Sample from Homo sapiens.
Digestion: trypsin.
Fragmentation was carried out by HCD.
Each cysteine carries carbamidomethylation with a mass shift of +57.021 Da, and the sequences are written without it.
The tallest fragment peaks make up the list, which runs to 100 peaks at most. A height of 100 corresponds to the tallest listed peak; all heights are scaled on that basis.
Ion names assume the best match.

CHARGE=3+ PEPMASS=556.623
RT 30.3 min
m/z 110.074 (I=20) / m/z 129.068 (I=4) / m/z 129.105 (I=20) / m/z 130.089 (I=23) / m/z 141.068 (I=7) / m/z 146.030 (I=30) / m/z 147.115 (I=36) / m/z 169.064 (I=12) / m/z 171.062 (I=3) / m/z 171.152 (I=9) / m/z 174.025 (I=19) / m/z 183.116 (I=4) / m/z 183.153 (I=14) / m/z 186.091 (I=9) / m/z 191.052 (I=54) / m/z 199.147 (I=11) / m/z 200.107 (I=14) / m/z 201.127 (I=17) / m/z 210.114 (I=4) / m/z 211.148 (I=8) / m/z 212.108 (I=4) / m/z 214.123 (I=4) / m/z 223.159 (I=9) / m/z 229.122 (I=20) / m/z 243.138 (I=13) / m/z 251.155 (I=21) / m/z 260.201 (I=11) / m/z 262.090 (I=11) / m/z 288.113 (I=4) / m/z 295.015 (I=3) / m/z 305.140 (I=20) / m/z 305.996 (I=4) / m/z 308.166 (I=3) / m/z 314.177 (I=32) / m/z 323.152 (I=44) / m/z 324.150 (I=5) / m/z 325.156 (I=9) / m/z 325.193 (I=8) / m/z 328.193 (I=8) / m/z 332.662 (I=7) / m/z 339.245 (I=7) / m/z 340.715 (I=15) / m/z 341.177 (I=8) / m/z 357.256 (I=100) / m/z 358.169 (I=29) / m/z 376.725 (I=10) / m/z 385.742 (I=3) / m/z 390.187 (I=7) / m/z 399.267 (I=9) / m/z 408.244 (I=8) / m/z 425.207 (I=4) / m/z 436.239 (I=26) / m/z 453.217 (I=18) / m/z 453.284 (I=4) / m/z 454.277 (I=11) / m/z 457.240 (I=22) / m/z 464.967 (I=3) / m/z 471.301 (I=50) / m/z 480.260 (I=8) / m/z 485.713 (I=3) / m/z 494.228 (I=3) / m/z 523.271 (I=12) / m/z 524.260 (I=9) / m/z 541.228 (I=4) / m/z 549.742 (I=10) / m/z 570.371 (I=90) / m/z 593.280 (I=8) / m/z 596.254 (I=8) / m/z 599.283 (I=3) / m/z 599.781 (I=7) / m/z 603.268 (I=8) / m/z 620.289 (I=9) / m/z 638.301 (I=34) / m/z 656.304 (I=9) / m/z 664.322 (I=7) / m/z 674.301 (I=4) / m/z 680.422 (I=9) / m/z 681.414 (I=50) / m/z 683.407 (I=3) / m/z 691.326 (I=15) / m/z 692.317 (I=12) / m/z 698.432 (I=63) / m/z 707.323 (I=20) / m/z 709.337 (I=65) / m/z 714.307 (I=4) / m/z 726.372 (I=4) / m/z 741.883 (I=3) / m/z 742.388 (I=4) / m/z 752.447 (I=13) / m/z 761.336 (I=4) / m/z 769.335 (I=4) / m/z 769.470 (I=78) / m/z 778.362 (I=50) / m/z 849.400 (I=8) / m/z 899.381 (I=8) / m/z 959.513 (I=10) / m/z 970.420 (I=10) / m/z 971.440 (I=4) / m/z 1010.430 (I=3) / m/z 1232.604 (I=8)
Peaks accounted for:
- imm H, 110.074
- y1-H2O, 129.105
- y1-NH3, 130.089
- y1, 147.115
- y2, 260.201
- int(NPL), 325.193
- y3-H2O, 339.245
- y3, 357.256
- y7-NH3++, 376.725
- int(HLSD), 453.217
- y4-NH3, 454.277
- y4, 471.301
- y5, 570.371
- y6, 698.432
- y7-NH3, 752.447
- y7, 769.470
Best match: (carb)-GQHLSDAFAQVNPLK (confidence 0.90)
Modified residues: carbamylation on the N-terminus | Molecular formula: C73H114N22O23 | Calculated mass: 1666.8427 Da | Source protein: Glutathione S-transferase theta-1 (GSTT1, P30711) | Residues: 38-52 | Organism: Homo sapiens | Observed mass: 1666.847 Da | Stretches of unproven order: G1-F8